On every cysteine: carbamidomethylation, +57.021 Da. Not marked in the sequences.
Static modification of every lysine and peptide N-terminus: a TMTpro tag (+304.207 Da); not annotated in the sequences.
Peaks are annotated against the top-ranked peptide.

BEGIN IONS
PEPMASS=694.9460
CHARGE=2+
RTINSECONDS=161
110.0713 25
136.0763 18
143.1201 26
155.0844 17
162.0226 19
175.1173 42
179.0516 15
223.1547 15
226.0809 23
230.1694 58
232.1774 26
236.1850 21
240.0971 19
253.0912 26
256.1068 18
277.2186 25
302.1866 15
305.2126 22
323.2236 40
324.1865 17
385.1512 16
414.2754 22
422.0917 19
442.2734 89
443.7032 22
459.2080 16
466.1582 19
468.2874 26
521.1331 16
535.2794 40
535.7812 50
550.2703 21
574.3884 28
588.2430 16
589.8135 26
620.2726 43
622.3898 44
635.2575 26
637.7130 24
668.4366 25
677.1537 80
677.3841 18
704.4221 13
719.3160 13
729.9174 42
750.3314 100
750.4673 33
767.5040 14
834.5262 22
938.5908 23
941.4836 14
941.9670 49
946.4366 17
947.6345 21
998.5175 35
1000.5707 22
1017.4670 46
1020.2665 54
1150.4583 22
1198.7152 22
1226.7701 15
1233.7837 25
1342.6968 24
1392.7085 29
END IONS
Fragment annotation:
y3: 622.39
y5: 834.53
y6: 947.63
b1: 442.27
b3: 668.44
b4: 767.50
b6: 938.59
y4-17: 704.42
a1: 414.28
imm. H: 110.07
intact tag: 305.21
First choice: HILVGNK
Estimated probability: 95%
Modified residues: only the fixed ones
Molecular formula: C51[13C]14H111N13[15N]4O15
Bonds covered: 5 of 6
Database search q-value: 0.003
Taxon: Homo sapiens
Neutral mass: 1387.877 Da

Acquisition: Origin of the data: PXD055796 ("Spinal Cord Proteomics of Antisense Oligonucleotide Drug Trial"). The sample material stems from Homo sapiens. Experimental condition: run type: fraction series; material: spinal cord tissue; extract: high-pH reversed-phase peptide fraction; fraction: 25. Proteins were digested with trypsin. Setup: Orbitrap Astral, HCD.